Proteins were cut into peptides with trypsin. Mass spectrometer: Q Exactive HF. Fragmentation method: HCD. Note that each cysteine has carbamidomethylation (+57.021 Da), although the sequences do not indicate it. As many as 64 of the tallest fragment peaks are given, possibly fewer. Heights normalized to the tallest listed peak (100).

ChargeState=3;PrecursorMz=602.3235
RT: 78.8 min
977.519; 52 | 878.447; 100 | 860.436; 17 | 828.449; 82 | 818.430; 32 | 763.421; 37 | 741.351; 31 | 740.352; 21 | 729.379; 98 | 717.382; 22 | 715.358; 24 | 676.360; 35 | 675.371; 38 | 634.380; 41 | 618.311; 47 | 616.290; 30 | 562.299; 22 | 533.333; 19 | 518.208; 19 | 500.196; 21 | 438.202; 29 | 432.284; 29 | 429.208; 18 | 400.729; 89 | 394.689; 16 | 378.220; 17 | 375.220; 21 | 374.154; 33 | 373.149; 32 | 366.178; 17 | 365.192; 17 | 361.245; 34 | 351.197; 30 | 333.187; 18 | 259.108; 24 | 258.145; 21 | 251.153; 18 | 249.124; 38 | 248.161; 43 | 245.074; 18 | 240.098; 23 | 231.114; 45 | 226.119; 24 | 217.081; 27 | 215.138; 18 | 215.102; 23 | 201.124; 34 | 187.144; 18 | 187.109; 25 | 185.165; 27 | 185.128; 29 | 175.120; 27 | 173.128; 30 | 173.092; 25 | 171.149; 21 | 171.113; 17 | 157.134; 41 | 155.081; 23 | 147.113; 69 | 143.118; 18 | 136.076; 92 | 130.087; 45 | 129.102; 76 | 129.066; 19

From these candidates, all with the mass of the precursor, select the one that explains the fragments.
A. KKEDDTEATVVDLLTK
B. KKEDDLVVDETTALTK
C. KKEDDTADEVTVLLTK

KKEDDLVVDETTALTK (B). How many b and y ions does each candidate match? 5 for A, 14 for B and 6 for C.

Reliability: 0.99
Annotation: b2++ = 129.10; y1-NH3 = 130.09; y1 = 147.11; y2 = 248.16; y3 = 361.25; b6++ = 365.19; y4 = 432.28; y5 = 533.33; b5 = 616.29; y6 = 634.38; b6 = 729.38; y7 = 763.42; b7 = 828.45; y8-H2O = 860.44; y8 = 878.45; y9 = 977.52